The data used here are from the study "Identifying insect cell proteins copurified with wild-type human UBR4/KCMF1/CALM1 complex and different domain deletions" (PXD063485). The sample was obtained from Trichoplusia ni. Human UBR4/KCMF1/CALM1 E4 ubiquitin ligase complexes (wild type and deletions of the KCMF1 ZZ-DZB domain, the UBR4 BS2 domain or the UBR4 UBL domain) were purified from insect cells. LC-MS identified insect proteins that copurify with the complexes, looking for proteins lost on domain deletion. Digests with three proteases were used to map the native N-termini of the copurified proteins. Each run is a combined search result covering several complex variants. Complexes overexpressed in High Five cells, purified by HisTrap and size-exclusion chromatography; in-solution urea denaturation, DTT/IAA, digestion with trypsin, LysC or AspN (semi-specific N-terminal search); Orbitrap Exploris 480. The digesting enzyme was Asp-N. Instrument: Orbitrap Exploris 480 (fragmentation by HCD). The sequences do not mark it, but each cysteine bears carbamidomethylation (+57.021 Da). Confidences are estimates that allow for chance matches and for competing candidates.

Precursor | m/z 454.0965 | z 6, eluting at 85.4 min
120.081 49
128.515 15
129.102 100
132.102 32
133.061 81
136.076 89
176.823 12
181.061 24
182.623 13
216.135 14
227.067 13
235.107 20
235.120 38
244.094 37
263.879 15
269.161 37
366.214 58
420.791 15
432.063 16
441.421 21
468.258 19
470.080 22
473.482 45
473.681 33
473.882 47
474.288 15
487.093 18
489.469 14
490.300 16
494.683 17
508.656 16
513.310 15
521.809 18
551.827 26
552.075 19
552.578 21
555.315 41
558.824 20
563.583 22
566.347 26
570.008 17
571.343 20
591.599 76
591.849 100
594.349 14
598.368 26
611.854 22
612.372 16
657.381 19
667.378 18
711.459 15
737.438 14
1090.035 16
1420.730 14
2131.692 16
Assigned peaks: 132.102 [y1+]; 269.161 [y2+]; 366.214 [y3+]; 657.381 [y5+]; 521.809 [y9++]; 571.343 [y10++]; 566.347 [y15+++]; 244.094 [b2+]; 227.067 [b2-NH3+]; 120.081 [imm F]; 136.076 [imm Y]
Top hit: DQISRYFISRAKIVSKVAKYPHI [highly likely, 90%]
Modified residues: none
Theoretical neutral mass: 2718.5333 Da
Error: +0.7 ppm
Explained intensity: 25%
Bonds covered: 8 of 22
Observed mass: 2718.535 Da